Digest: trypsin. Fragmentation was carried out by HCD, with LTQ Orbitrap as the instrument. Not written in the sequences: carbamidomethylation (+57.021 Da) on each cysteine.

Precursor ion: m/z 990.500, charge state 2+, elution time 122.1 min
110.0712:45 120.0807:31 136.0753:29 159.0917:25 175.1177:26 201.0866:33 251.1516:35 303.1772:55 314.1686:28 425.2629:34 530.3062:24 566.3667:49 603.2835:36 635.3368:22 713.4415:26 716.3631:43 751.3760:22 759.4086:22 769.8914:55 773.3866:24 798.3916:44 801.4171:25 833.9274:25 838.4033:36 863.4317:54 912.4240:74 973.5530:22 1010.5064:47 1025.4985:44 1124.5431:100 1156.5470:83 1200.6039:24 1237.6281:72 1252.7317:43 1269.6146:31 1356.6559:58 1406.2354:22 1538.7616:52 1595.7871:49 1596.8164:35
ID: AEIAGPGFINFFLNADQR (99%)
Molecular formula: C91H134N24O26 | Explained intensity: 47% | Cleavages seen: 12 of 17 | Observed mass: 1978.985 Da
Identified fragments: F immonium at 120.0807, y1 at 175.1177, b2 at 201.0866, y2 at 303.1772, b3 at 314.1686, y5 at 603.2835, y6 at 716.3631, y13++ at 769.8914, y14++ at 798.3916, y15++ at 833.9274, y7 at 863.4317, y8 at 1010.5064, y9 at 1124.5431, y10 at 1237.6281, y13 at 1538.7616, y14 at 1595.7871